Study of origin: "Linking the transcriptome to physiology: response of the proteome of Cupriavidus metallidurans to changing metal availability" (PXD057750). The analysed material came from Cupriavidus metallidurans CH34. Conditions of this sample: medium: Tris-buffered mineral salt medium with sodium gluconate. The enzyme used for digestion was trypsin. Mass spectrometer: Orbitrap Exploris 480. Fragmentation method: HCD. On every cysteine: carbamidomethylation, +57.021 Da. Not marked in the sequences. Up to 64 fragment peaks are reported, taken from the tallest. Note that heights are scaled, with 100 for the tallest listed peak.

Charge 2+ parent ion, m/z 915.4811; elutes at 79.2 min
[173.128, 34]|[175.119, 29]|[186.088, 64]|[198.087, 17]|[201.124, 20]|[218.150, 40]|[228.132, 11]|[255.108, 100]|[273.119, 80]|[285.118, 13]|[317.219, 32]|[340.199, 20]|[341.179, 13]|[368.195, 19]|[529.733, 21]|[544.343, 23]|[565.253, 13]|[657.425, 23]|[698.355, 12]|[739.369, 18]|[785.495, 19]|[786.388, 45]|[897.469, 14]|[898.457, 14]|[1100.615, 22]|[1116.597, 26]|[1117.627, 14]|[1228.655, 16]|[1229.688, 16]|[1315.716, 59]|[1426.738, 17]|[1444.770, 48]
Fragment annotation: 218.150 = y2 +AK, 317.219 = y3 +V, 544.343 = y5 +NI, 657.425 = y6 +L, 785.495 = y7 +Q, 1100.615 = y10 +SEV, 1315.716 = y13 +GGT, 1444.770 = y14 +E, 186.088 = b2 +AN, 273.119 = b3 +S, 201.124 = y2-17, 1426.738 = y14-18, 255.108 = b3-18, 368.195 = b4-18, 228.132 = internal VQ
Shortlist:
* ANSIEGGTSEVQLNIVAK - 99%
PTMs: none; Chemical formula: C77H132N22O29; Theoretical neutral mass: 1828.9531 Da; Backbone bonds with an ion: 10 of 17; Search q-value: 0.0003; Protein's organism: Cupriavidus metallidurans